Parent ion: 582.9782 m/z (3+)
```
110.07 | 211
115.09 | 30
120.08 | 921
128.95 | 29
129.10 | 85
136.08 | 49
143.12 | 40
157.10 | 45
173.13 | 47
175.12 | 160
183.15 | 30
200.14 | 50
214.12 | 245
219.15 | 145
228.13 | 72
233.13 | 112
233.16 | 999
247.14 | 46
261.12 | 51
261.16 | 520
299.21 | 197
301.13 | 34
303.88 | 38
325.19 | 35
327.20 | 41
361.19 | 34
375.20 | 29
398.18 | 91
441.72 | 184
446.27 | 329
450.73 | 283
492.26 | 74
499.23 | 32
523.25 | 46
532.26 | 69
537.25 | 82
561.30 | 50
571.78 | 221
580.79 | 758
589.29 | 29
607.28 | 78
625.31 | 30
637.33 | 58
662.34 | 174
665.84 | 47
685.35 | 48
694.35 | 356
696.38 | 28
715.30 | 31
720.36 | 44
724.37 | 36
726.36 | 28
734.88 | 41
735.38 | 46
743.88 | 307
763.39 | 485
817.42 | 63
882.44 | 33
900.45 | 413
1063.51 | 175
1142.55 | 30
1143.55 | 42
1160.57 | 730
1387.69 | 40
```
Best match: IFVGGLPYHTTDASLR
Posterior probability: 99%
PTMs: none; Chemical formula: C80H123N21O23; Calculated mass: 1745.9101 Da; Precursor mass error: +1.5 ppm; Stretches of unproven order: A13-L15
Assignments:
110.07: imm H
120.08: imm F
129.10: int VG-CO
136.08: imm Y
157.10: int VG
175.12: y1
214.12: int VGG
219.15: int FV-CO
228.13: int GGL
233.13: int PY-CO
233.16: a2
247.14: int FV
261.12: int PY
261.16: b2
301.13: int YH
325.19: int GGLP
327.20: int VGGL
361.19: int FVGG
398.18: int PYH
441.72: y8-H2O++
446.27: y4
450.73: y8++
499.23: int PYHT
523.25: y9-H2O++
532.26: y9++
561.30: y5
571.78: y10-H2O++
580.79: y10++
637.33: y11++
662.34: y6
665.84: y12++
685.35: y13-H2O++
694.35: y13++
715.30: int PYHTTD
734.88: y14-H2O++
735.38: y14-H2O++ M+1
743.88: y14++
763.39: y7
817.42: y15++
882.44: y8-H2O
900.45: y8
1063.51: y9
1142.55: y10-H2O
1143.55: y10-H2O M+1
1160.57: y10
1387.69: y13

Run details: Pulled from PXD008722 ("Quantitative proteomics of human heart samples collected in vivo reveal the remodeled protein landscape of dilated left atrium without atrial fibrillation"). This sample is of Homo sapiens origin. Sample details: material: right atrium biopsy; clinical group: mitral valve regurgitation; fraction: 5. Proteolysis was carried out with trypsin. Setup: Q Exactive, HCD.